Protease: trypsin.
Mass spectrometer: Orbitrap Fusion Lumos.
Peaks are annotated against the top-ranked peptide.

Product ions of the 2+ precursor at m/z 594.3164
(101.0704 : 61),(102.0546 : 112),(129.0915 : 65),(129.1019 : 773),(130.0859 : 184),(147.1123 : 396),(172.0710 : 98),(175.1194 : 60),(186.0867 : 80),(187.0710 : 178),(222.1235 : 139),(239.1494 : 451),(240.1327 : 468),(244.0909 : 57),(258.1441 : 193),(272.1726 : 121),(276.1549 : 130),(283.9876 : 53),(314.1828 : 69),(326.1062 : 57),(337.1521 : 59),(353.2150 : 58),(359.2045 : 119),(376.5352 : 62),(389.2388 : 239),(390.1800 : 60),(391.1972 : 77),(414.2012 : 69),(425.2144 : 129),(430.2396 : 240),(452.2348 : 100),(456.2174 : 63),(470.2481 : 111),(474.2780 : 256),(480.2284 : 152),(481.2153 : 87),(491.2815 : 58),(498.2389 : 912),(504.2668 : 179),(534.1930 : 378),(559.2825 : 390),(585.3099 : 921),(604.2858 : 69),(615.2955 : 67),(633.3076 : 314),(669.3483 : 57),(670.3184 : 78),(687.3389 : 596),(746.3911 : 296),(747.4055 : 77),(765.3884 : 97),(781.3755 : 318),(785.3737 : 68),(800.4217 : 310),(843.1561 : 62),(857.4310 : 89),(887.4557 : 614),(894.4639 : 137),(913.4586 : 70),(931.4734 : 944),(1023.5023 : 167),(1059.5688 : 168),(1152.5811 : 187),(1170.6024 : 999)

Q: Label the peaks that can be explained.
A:
147.1123  y1+ +K
276.1549  y2+ +E
389.2388  y3+ +L
504.2668  y4+ +D
633.3076  y5+ +E
746.3911  y6+ +L
931.4734  y8+ +GQ
1059.5688  y9+ +K
314.1828  b3+ +QKG
129.1019  y1-H2O+
130.0859  y1-NH3+
258.1441  y2-H2O+
615.2955  y5-H2O+
857.4310  y7-NH3+
913.4586  y8-H2O+
239.1494  b2-H2O+
240.1327  b2-NH3+
425.2144  b4-NH3+
781.3755  b7-H2O+
391.1972  b7-H2O++
894.4639  b8-H2O+
1023.5023  b9-H2O+
101.0704  a1+
585.3099  precursor-H2O++
186.0867  int(GQ)
102.0546  immonium E

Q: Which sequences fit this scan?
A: QKGQLEDLEK
Probability: 0.99

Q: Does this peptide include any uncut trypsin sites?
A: 1, located after K2.

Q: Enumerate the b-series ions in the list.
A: b3.

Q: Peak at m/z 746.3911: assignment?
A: m/z 746.3911 = y6+; the last 6 residues (LEDLEK), charge 1+.